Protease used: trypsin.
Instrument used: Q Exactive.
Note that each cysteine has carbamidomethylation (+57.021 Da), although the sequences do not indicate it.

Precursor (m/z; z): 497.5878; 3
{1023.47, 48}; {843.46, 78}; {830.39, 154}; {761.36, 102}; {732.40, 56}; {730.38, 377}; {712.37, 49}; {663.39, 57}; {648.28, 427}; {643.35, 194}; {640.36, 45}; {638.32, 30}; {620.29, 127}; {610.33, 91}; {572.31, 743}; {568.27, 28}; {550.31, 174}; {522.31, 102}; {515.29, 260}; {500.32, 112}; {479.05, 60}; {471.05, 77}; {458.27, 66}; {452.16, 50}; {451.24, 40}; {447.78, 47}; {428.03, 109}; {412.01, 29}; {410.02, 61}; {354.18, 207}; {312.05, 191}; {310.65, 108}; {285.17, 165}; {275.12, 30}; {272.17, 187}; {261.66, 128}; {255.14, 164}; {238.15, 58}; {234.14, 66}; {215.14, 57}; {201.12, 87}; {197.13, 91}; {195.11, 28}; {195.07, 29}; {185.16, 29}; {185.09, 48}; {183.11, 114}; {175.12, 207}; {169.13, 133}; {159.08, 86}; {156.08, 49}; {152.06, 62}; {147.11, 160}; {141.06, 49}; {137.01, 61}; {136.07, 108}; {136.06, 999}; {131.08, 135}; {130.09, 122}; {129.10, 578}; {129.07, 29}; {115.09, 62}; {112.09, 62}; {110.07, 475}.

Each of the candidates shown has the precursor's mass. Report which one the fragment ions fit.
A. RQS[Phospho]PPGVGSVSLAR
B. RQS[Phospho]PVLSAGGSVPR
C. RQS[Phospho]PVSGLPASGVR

Candidate B.

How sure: 99%
Explained peaks: 175.12: y1; 272.17: y2; 458.27: y4; 515.29: y5; 572.31: y6; 643.35: y7; 730.38: y8; 843.46: y9; 285.17: b2; 452.16: b3; 648.28: b5; 761.36: b6; 255.14: y2-NH3; 712.37: y8-H2O; 354.18: b3-H3PO4; 451.24: b4-H3PO4; 550.31: b5-H3PO4; 663.39: b6-H3PO4; 830.39: b7-H2O; 620.29: a5; 129.07: internal AG; 131.08: internal SA-CO; 141.06: internal SA-H2O; 159.08: internal SA; 169.13: internal PV-CO; 183.11: internal LS-H2O; 197.13: internal PV; 201.12: internal LS; 112.09: imm R-NH3